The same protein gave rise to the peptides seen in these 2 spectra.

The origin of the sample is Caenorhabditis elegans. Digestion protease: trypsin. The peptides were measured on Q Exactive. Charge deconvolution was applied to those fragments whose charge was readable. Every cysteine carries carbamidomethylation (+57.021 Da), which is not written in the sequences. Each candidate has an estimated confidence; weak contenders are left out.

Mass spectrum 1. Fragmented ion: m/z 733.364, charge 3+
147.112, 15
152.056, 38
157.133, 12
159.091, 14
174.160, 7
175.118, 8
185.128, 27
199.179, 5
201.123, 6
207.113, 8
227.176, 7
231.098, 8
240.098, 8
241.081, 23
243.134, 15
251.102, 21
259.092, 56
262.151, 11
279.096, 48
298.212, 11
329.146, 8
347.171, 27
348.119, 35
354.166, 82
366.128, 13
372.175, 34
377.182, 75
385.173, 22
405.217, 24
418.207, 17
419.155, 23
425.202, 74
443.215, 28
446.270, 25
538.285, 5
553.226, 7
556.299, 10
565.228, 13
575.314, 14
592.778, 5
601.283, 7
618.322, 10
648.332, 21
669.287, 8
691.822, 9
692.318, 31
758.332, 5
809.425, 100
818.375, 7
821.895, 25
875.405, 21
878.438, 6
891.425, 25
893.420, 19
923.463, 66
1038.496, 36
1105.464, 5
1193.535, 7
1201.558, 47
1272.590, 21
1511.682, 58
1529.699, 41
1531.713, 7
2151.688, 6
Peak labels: 175.12 = y(1) +R | 262.15 = y(2) +S | 446.27 = y(4) +AL | 575.31 = y(5) +E | 809.43 = y(7) +PH | 405.22 = y(7) 2+ | 923.46 = y(8) +N | 1038.50 = y(9) +D | 1201.56 = y(10) +Y | 601.28 = y(10) 2+ | 1272.59 = y(11) +A | 1529.70 = y(13) +EQ | 821.90 = y(14) 2+ +I | 878.44 = y(15) 2+ +L | 259.09 = b(2) +EE | 372.18 = b(3) +L | 443.22 = b(4) +A | 556.30 = b(5) +L | 691.82 = y(12)-H2O 2+ | 692.32 = y(12)-NH3 2+ | 1511.68 = y(13)-H2O | 241.08 = b(2)-H2O | 354.17 = b(3)-H2O | 425.20 = b(4)-H2O | 538.29 = b(5)-H2O | 231.10 = a(2) | 157.13 = internal LA-CO | 185.13 = internal LA | 199.18 = internal LI-CO | 201.12 = internal LS | 227.18 = internal LI | 243.13 = internal EL | 251.10 = internal YD-CO | 279.10 = internal YD | 298.21 = internal LAL | 329.15 = internal EQA
Best match: EELALIEQAYDNPHEALSR
Match confidence: near certain

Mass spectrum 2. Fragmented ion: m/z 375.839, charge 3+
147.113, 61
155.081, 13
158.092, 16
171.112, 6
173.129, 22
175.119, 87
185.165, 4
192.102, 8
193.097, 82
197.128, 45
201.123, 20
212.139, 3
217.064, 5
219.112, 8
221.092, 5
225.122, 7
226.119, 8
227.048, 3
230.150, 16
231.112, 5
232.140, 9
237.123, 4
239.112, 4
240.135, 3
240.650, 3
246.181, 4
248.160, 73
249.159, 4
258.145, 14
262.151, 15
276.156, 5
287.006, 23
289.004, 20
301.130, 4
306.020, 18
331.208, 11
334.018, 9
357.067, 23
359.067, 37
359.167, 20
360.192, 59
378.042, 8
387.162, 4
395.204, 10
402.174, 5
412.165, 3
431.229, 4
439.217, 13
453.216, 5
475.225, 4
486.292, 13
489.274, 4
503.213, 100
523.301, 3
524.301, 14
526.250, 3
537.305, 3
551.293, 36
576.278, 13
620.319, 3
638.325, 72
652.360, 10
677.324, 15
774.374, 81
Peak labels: 147.11 = y(1) +K | 276.16 = y(2) +E | 439.22 = y(3) +Y | 576.28 = y(4) +H | 677.32 = y(5) +T | 774.37 = y(6) +P | 453.22 = y(7) 2+ +M | 221.09 = b(2) +GY | 258.15 = y(2)-H2O | 193.10 = a(2) | 402.17 = internal THY
Best match: GYMPTHYEK
Match confidence: near certain

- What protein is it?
  Pre-mRNA-splicing factor 8 homolog (prp-8, P34369).